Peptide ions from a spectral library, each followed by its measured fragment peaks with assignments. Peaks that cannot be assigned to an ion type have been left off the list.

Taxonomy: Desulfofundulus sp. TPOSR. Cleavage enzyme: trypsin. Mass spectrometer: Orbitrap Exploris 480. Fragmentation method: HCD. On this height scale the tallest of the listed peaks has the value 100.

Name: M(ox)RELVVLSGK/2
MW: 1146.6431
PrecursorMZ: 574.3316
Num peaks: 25
102.055 6 Imm-E
129.103 34 y1-H2O
130.087 12 y1-NH3
147.113 22 y1
186.125 6 y2-H2O
204.135 24 y2
273.157 3 y3-H2O
291.167 32 y3
404.252 14 y4
503.321 5 y5
542.332 100 prec-CH4SO++
546.274 3 b4
565.323 8 prec-H2O++
581.344 3 b5-CH4SO
645.335 16 b5
680.409 8 b6-CH4SO
716.418 3 a6
744.410 31 b6
793.496 15 b7-CH4SO
829.497 6 a7
857.495 21 b7
880.528 9 b8-CH4SO
937.554 7 b9-CH4SO
944.527 11 b8
1001.546 8 b9
Reliability: very high